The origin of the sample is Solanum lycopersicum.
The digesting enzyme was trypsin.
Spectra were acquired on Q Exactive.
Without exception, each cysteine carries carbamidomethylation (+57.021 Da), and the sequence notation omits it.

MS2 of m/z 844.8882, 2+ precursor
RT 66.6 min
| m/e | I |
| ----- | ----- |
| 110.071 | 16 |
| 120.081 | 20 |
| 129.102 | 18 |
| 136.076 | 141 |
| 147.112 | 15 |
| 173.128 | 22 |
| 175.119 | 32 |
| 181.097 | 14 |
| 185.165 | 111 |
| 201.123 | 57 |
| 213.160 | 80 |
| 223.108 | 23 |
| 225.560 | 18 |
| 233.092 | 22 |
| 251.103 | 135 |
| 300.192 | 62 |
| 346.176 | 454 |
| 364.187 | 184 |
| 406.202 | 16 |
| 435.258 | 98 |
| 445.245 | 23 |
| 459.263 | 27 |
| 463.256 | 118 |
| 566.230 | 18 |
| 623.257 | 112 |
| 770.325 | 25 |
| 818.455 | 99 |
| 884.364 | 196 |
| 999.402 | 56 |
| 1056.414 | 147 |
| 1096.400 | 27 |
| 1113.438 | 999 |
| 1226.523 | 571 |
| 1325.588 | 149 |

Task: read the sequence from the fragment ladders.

For the precursor at m/z 844.8882 in charge state 2+, the neutral mass is 1687.762 Da.

Stepping through the y ions from the C-terminus, beginning from water plus a proton (19.018):
y1 175.119: +156.101 = R
y ion 406.202: +231.083 = tentatively A + C(+57.02), order unknown
y ion 566.230: +160.028 = C(+57.02)
y ion 623.257: +57.027 = G
y ion 770.325: +147.068 = F
y ion 884.364: +114.039 = N
y ion 999.402: +115.038 = D
y ion 1056.414: +57.012 = G
y ion 1113.438: +57.024 = G
y ion 1226.523: +113.085 = L/I
y ion 1325.588: +99.065 = V
From the last y ion up to MH+: 363.18 = an open gap

b ions in order from the N-terminus, measured from a proton (1.007):
b2 251.103: +250.096 = tentatively S + Y, order unknown
b3 364.187: +113.084 = L/I
b4 463.256: +99.069 = V

The steps fix <gap 250.096>LVLGGDNFGC<gap 231.083>R, where a mass stands for residues that they leave open. Read L as L or I.

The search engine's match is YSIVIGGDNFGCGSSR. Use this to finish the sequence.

Gap 250.096 -> YS (250.095)
Gap 231.083 -> GSS (231.086)
Its calculated mass is 1687.762 Da, and the precursor gives 1687.762.

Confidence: 99%
Peak annotations: y(1) = 175.119, y(4) = 406.202, y(5) = 566.230, y(6) = 623.257, y(7) = 770.325, y(8) = 884.364, y(9) = 999.402, y(10) = 1056.414, y(11) = 1113.438, y(12) = 1226.523, y(13) = 1325.588, b(2) = 251.103, b(3) = 364.187, b(4) = 463.256, b(2)-H2O = 233.092, b(3)-H2O = 346.176, b(4)-H2O = 445.245, a(2) = 223.108, a(4) = 435.258, internal-SI-CO = 173.128, internal-IV-CO = 185.165, internal-SI = 201.123, internal-IV = 213.160, internal-SIV = 300.192, imm. F = 120.081, imm. Y = 136.076